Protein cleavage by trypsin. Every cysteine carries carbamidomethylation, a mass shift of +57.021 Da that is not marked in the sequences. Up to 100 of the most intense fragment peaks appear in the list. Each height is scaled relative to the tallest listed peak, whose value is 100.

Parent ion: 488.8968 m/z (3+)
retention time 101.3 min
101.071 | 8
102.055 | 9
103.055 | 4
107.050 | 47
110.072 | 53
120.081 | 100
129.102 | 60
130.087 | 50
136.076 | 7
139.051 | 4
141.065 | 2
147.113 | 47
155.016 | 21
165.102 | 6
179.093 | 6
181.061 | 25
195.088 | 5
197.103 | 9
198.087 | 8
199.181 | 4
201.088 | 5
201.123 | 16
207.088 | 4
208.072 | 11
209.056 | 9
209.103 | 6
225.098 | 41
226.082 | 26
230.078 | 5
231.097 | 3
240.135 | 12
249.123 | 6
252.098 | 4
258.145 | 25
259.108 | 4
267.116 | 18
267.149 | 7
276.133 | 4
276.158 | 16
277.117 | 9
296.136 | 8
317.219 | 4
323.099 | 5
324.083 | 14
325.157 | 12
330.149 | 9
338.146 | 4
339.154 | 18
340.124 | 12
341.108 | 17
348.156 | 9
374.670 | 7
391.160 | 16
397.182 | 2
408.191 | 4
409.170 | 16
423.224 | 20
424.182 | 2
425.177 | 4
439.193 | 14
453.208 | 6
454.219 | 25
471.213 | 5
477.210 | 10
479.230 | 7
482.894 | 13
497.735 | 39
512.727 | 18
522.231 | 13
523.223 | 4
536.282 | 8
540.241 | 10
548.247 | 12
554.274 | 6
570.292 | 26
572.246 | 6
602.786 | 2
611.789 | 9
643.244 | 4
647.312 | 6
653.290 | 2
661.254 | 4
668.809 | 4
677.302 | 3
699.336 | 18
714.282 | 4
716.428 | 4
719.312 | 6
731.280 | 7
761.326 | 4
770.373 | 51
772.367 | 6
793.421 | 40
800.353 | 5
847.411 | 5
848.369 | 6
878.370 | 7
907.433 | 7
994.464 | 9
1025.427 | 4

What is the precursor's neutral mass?
Evaluating 3 × (m/z − 1.00728) gives 1463.669 Da.

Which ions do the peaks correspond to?
147.113 is y1; 276.158 is y2; 423.224 is y3; 570.292 is y4; 699.336 is y5; 770.373 is y6; 907.433 is y7; 454.219 is y7(2+); 994.464 is y8; 497.735 is y8(2+); 554.274 is y9(2+); 611.789 is y10(2+); 668.809 is y11(2+); 348.156 is b6(2+); 129.102 is y1-H2O; 130.087 is y1-NH3; 258.145 is y2-H2O; 602.786 is y10-H2O(2+); 225.098 is b2-H2O; 226.082 is b2-NH3; 340.124 is b3-H2O; 341.108 is b3-NH3; 453.208 is b4-H2O; 540.241 is b5-H2O; 677.302 is b6-H2O; 339.154 is b6-H2O(2+); 374.670 is b7-H2O(2+); 878.370 is b8-NH3; 439.193 is b8-H2O(2+); 1025.427 is b9-NH3; 512.727 is b9-H2O(2+); 101.071 is a1; 482.894 is precursor-H2O(3+); 201.088 is int AE; 201.123 is int LS; 209.103 is int HA; 230.078 is int ND; 249.123 is int EF-CO; 259.108 is int EF-H2O; 277.117 is int EF; 296.136 is int SHA; 338.146 is int HAE; 425.177 is int SHAE; 102.055 is immonium E; 110.072 is immonium H; 120.081 is immonium F

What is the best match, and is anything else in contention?
1. QNDLSHAEFFEK (prob. 0.99)

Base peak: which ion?
m/z: 120.081 | Ion: immonium F | Description: the immonium ion of phenylalanine